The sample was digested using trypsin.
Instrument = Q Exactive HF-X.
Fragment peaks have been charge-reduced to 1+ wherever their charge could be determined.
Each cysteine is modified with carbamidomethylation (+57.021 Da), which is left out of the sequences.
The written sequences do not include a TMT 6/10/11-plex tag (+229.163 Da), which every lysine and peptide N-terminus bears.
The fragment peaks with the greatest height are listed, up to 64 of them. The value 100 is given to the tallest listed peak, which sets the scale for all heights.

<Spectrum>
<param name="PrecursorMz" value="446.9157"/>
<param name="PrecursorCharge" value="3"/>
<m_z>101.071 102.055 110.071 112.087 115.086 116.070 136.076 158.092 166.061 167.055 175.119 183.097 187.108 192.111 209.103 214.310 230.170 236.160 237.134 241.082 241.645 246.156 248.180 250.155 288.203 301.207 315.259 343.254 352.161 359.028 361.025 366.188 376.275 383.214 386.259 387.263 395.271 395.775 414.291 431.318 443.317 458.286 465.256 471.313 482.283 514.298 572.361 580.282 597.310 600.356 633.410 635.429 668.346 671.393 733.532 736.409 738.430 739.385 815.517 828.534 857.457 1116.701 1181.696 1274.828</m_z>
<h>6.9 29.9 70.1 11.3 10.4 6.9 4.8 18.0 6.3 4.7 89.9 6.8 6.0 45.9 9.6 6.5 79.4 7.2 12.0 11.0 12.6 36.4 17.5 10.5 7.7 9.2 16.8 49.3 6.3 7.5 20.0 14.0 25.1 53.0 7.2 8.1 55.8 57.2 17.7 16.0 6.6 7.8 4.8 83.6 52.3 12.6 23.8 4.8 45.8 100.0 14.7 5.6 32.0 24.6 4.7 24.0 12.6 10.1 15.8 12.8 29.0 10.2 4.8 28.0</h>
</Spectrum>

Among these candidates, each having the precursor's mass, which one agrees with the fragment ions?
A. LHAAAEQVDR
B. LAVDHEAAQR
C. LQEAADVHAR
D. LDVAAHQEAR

LQEAADVHAR, candidate C.

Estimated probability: 99%
Assigned peaks: 101.071 immonium Q | 102.055 immonium E | 110.071 immonium H | 112.087 immonium R-17 | 158.092 y1-17 | 175.119 y1 | 192.111 y3^2+ | 209.103 int HA | 230.170 cleaved tag | 237.134 int VH | 241.645 y4^2+ | 246.156 y2 | 315.259 a1 | 343.254 b1 | 352.161 int DVH | 366.188 y3-17 | 383.214 y3 | 443.317 a2 | 465.256 y4-17 | 471.313 b2 | 482.283 y4 | 572.361 a3 | 580.282 y5-17 | 597.310 y5 | 600.356 b3 | 668.346 y6 | 671.393 b4 | 739.385 y7 | 857.457 b6